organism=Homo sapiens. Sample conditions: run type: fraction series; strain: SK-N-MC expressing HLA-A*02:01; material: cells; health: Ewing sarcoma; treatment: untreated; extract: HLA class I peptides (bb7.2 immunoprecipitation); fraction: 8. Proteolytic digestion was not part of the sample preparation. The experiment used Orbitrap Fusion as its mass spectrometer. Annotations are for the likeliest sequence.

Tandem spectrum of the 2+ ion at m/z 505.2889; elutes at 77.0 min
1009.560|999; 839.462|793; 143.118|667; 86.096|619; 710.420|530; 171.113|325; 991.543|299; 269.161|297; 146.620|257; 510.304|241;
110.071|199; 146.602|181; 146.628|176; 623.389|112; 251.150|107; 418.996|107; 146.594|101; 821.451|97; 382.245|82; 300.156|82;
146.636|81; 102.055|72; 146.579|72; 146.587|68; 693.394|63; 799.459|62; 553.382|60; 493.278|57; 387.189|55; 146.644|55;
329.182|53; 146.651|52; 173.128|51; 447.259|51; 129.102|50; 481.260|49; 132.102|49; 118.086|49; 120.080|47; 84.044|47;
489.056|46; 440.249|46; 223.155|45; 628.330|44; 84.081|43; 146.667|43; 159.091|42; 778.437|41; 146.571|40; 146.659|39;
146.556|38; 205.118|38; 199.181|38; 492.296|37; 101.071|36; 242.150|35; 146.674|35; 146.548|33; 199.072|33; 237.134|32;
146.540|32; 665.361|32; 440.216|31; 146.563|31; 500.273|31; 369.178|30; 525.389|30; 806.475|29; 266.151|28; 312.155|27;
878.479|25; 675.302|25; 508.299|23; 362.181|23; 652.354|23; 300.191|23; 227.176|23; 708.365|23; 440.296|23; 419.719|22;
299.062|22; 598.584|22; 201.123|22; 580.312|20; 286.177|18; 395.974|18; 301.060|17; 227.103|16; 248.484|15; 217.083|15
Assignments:
* 84.044 = immonium E-H2O
* 86.096 = immonium L/I
* 101.071 = immonium Q
* 102.055 = immonium E
* 110.071 = immonium H
* 132.102 = y_1
* 143.118 = a_2
* 171.113 = b_2
* 173.128 = internal SI-CO
* 199.072 = internal ES-H2O
* 201.123 = internal SI
* 217.083 = internal ES
* 242.150 = internal IQ
* 251.150 = y_2-H2O
* 269.161 = y_2
* 300.156 = b_3
* 329.182 = internal SIQ
* 369.178 = b_4-H2O
* 382.245 = y_3
* 387.189 = b_4
* 492.296 = y_4-H2O
* 493.278 = y_4-NH3
* 500.273 = b_5
* 510.304 = y_4
* 623.389 = y_5
* 628.330 = b_6
* 693.394 = y_6-NH3
* 710.420 = y_6
* 821.451 = y_7-H2O
* 839.462 = y_7
* 878.479 = b_8
Top candidate: GLESIQIHL
Confidence: confident
Elemental formula: C45H76N12O14 | Monoisotopic mass: 1008.5604 Da | Matched intensity: 55% | Bond coverage: 7 of 8 | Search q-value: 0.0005 | From protein: Midasin (MDN1, Q9NU22) | Protein positions: 2549-2557 | Taxon: Homo sapiens | Precursor neutral mass: 1008.563 Da | Residues the ladder does not order: G1-L2